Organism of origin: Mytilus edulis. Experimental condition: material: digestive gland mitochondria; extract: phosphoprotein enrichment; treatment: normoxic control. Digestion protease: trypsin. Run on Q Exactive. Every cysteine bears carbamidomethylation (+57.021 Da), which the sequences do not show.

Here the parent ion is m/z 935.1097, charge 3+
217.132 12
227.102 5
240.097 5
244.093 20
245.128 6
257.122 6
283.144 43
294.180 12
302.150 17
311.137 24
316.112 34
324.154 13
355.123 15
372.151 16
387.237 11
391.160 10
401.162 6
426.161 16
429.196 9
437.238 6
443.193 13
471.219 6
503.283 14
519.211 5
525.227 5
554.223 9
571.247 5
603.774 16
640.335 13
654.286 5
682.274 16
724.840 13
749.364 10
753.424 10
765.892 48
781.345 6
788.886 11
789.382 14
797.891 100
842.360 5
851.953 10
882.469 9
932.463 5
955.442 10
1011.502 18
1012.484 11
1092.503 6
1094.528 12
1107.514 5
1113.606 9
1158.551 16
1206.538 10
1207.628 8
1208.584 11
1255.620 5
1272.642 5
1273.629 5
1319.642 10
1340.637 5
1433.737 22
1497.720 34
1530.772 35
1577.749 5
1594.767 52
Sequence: YFDQQVAEDLPPEIM[Oxidation]EELHNLEK
Confidence: 0.99
PTMs: oxidation on M15 | Calculated mass: 2802.3058 Da | Error: +0.5 ppm | Intensity explained: 70% | Bond coverage: 13 of 22 | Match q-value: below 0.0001 | Order not shown by the fragments: Y1-F2, A7-L10, P12-I14, N20-K23
Fragment matches:
217.132 12 ?
227.102 5 int PE
240.097 5 ?
244.093 20 int DQ
245.128 6 ?
257.122 6 int QQ
283.144 43 a2
294.180 12 ?
302.150 17 ?
311.137 24 b2
316.112 34 int AED
324.154 13 int PPE
355.123 15 ?
372.151 16 int DQQ
387.237 11 ?
391.160 10 int FDQ
401.162 6 ?
426.161 16 b3
429.196 9 int AEDL
437.238 6 int LPPE
443.193 13 ?
471.219 6 int DQQV
503.283 14 y4
519.211 5 int EIM[Oxidation]E
525.227 5 ?
554.223 9 b4
571.247 5 ?
603.774 16 ?
640.335 13 y5
654.286 5 a5
682.274 16 b5
724.840 13 ?
749.364 10 y12^2
753.424 10 y6
765.892 48 y13-CH4SO^2
781.345 6 b6
788.886 11 y13-H2O^2
789.382 14 y13-NH3^2
797.891 100 y13^2
842.360 5 ?
851.953 10 ?
882.469 9 y7
932.463 5 ?
955.442 10 ?
1011.502 18 y8
1012.484 11 ?
1092.503 6 ?
1094.528 12 ?
1107.514 5 ?
1113.606 9 ?
1158.551 16 y9
1206.538 10 ?
1207.628 8 y10-CH4SO
1208.584 11 ?
1255.620 5 ?
1272.642 5 ?
1273.629 5 ?
1319.642 10 ?
1340.637 5 ?
1433.737 22 ?
1497.720 34 y12
1530.772 35 y13-CH4SO
1577.749 5 y13-NH3
1594.767 52 y13